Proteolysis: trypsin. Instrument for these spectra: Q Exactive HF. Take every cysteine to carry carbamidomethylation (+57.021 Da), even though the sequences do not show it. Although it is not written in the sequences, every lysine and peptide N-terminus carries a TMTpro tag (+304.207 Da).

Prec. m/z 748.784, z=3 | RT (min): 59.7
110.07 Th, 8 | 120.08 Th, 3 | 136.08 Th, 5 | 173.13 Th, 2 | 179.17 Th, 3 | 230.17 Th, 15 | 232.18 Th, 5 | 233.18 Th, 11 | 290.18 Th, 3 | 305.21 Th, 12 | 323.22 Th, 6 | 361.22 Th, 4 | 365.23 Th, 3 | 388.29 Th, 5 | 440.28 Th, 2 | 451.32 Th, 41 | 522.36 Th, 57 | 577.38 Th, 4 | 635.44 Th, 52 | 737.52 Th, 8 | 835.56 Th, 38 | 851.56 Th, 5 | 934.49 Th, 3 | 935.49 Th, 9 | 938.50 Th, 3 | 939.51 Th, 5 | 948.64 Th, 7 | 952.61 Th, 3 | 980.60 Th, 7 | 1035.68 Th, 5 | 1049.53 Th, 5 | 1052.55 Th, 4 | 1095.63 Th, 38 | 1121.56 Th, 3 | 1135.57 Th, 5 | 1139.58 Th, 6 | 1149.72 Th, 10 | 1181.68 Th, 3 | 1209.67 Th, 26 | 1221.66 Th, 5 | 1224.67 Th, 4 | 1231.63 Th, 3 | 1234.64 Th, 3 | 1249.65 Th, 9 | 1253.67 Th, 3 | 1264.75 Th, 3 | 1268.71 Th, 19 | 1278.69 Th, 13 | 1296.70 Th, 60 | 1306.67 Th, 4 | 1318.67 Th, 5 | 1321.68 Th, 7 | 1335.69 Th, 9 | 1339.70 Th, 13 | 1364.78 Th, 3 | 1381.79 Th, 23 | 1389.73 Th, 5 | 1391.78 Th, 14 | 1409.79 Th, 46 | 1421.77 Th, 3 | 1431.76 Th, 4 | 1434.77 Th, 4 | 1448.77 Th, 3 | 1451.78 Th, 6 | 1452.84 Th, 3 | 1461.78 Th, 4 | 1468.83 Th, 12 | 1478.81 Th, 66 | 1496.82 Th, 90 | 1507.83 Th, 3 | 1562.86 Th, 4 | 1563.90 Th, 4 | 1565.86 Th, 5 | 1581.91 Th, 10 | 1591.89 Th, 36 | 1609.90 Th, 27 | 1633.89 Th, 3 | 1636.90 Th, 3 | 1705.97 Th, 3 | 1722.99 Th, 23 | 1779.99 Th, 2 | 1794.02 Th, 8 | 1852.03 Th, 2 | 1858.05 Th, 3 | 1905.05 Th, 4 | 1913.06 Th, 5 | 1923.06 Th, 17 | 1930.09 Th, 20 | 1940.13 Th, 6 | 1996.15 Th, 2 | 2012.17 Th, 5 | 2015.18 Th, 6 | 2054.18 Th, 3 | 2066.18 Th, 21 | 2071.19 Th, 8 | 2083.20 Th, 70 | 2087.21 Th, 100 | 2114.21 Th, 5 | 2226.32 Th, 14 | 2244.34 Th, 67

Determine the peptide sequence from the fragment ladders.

The precursor at m/z 748.784 with charge 3+ has a neutral mass of 2243.330 Da.

y ladder from the C-terminus, baseline water + proton = 19.018:
y1 451.32: +432.30 = K(+304.21)
y2 522.36: +71.04 = A
y3 635.44: +113.08 = L/I
y5 835.56: +200.12 = a gap that may be L/I + S, or T + V (this step gives no order)
y6 948.64: +113.08 = L/I
y7 1035.68: +87.04 = S
y8 1149.72: +114.04 = N
y9 1264.75: +115.03 = D
y11 1507.83: +243.08 = a gap that may be D + Q, or E + N (this step gives no order)
What is left from the last y ion to MH+: 736.51 = K(+304.21) with the terminal +304.21

b series, reading in from the N-terminus, initial value a proton (1.007):
b1 737.52: +736.51 = K(+304.21) with the terminal +304.21
b2 851.56: +114.04 = N
b3 980.60: +129.04 = E
b4 1095.63: +115.03 = D
b5 1209.67: +114.04 = N
b6 1296.70: +87.03 = S
b7 1409.79: +113.09 = L/I
b8 1496.82: +87.03 = S
b9 1609.90: +113.08 = L/I
b10 1722.99: +113.09 = L/I
b11 1794.02: +71.03 = A
Difference between MH+ less water and the last b ion: 432.31 = K(+304.21)

The matched peptide reads KNEDNSLSILAK and has a calculated mass of 2243.331 Da. The ladders do not distinguish L from I.

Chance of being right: 99%
Fragment matches:
y1 451.32
y2 522.36
y3 635.44
y5 835.56
y6 948.64
y7 1035.68
y8 1149.72
y9 1264.75
y11 1507.83
b1 737.52
b2 851.56
b3 980.60
b4 1095.63
b5 1209.67
b6 1296.70
b7 1409.79
b8 1496.82
b9 1609.90
b10 1722.99
b11 1794.02
b6-H2O 1278.69
b7-H2O 1391.78
b8-H2O 1478.81
b9-H2O 1591.89
b10-NH3 1705.97
a3 952.61
a5 1181.68
a6 1268.71
a7 1381.79
a8 1468.83
a9 1581.91
precursor 2244.34
tag ion 305.21